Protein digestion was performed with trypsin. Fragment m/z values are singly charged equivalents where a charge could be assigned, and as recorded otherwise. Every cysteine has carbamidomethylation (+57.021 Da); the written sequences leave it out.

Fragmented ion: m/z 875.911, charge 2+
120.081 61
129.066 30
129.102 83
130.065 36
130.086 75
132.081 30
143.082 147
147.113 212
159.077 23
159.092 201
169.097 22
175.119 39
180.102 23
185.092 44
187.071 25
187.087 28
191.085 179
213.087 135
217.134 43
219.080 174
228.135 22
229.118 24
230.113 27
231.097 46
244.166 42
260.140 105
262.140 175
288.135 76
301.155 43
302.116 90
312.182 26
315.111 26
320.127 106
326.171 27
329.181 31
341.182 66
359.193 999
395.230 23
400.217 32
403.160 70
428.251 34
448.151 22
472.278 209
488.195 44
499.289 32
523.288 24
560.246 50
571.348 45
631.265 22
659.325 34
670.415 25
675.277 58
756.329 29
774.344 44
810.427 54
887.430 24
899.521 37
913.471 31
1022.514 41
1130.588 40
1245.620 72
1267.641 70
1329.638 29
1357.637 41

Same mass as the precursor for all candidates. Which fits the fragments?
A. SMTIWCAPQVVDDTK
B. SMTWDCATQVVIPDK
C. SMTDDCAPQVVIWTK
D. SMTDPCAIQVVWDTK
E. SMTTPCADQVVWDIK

SMTWDCATQVVIPDK, candidate B. b and y ions that find a matching peak: 3 for A, 11 for B, 3 for C, 3 for D and 3 for E.

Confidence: very strong
Assigned peaks: 129.102 is y1-H2O, 130.086 is y1-NH3, 147.113 is y1, 159.092 is W immonium, 185.092 is internal PD-CO, 191.085 is a2, 213.087 is internal PD, 219.080 is b2, 228.135 is internal QV, 230.113 is internal TQ, 260.140 is internal TW-CO, 262.140 is y2, 288.135 is internal TW, 302.116 is b3-H2O, 320.127 is b3, 326.171 is internal IPD, 329.181 is internal TQV, 341.182 is y3-H2O, 359.193 is y3, 400.217 is internal ATQV, 403.160 is internal TWD, 428.251 is internal TQVV, 448.151 is internal DCAT, 472.278 is y4, 488.195 is b4-H2O, 571.348 is y5, 670.415 is y6, 899.521 is y8, 1130.588 is y10, 1245.620 is y11